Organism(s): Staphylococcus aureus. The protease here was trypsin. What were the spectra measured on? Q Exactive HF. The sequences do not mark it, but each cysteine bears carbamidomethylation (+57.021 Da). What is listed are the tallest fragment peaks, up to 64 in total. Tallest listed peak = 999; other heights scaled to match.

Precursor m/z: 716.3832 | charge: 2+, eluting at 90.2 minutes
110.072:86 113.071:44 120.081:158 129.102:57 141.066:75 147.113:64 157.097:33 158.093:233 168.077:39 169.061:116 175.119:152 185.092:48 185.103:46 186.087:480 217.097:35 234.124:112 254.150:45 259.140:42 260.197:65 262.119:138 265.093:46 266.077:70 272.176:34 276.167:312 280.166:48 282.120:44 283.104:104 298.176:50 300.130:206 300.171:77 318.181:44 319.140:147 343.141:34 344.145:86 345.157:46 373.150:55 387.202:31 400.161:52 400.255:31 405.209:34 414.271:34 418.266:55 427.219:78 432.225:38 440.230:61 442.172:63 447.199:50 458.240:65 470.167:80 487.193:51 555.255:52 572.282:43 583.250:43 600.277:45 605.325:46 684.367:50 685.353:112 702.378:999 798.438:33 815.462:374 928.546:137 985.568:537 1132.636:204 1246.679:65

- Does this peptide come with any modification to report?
  Nope.

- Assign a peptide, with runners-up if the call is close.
  NANFGLLPSLETR (prob. 0.99)

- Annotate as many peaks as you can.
  120.081 imm(F) | 157.097 internal PS-CO | 158.093 a2 | 168.077 b2-H2O | 169.061 b2-NH3 | 175.119 y1 | 185.092 internal PS | 186.087 b2 | 234.124 internal NF-CO | 259.140 y2-NH3 | 262.119 internal NF | 276.167 y2 | 280.166 internal LPS-H2O | 282.120 b3-H2O | 283.104 b3-NH3 | 298.176 internal LPS | 300.130 b3 | 318.181 internal FGL | 319.140 internal NFG | 387.202 y3-H2O | 405.209 y3 | 427.219 internal PSLE | 432.225 internal NFGL | 447.199 b4 | 487.193 b5-NH3 | 600.277 b6-NH3 | 605.325 y5 | 684.367 y6-H2O | 685.353 y6-NH3 | 702.378 y6 | 798.438 y7-NH3 | 815.462 y7 | 928.546 y8 | 985.568 y9 | 1132.636 y10 | 1246.679 y11

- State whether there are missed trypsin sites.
  It has none.